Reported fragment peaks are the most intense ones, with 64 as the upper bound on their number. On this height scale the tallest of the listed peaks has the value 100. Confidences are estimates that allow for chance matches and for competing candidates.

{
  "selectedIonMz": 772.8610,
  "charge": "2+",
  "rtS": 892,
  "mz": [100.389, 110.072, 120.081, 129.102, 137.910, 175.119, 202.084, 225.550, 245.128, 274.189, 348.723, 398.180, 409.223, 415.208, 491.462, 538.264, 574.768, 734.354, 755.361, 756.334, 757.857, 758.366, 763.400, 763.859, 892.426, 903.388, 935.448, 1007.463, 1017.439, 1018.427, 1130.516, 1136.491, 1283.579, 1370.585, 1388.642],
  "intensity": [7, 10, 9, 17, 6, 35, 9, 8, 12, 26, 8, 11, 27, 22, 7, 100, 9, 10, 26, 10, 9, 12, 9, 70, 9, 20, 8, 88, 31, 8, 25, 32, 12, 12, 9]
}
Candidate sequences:
1. SNGRLNSYDEFSR (confidence 99%)
PTMs: none
Share of listed intensity explained: 73%
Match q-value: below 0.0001
Protein match: AP endonuclease 2 (DEACI_1748, A0A8S0XZU9)
Taxon: Acididesulfobacillus acetoxydans
Observed mass: 1543.707 Da
Fragment ions:
imm(F): 120.081
y1: 175.119
b2: 202.084
y2-17: 245.128
b4-17: 398.180
y3: 409.223
b4: 415.208
y4: 538.264
p-18(2+): 763.859
b8: 892.426
y7: 903.388
b9: 1007.463
y8: 1017.439
y9: 1130.516
b10: 1136.491
b11: 1283.579
b12: 1370.585

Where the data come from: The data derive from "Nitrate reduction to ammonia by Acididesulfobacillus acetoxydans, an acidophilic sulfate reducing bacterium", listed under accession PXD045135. Source organism: Acididesulfobacillus acetoxydans. Recorded for this sample: strain: DSM 29876; material: cells; medium: anoxic basal medium with glycerol and yeast extract; time: mid-exponential phase; treatment: nitrate as electron acceptor (20 mM nitrate). Proteolytic enzyme: trypsin. Setup: Orbitrap Exploris 480, HCD.